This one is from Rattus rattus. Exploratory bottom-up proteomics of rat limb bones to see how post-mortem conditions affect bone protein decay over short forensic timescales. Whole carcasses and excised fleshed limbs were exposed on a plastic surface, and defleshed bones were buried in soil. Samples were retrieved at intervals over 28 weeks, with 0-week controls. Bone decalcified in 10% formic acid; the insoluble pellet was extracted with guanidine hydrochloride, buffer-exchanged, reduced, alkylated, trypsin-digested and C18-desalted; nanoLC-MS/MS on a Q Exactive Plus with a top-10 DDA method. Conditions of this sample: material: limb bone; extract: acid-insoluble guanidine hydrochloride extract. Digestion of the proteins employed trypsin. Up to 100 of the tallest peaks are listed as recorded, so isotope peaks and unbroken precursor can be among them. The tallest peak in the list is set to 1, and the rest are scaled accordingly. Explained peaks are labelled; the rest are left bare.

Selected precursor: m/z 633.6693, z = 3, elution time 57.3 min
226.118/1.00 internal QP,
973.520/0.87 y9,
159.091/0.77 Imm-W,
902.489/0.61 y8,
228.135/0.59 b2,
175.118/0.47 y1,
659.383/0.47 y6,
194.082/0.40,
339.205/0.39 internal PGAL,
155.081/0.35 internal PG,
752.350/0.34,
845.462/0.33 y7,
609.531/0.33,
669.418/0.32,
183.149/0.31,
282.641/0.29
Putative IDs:
1. VQPGALC(cam)TVAGWGLVSQR	0.90
Mods: carbamidomethylation on C7
Precursor mass error: +1.5 ppm
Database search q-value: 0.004
Observed mass: 1897.986 Da
Stretches of unproven order: V1-Q2, P3-V9, G13-Q17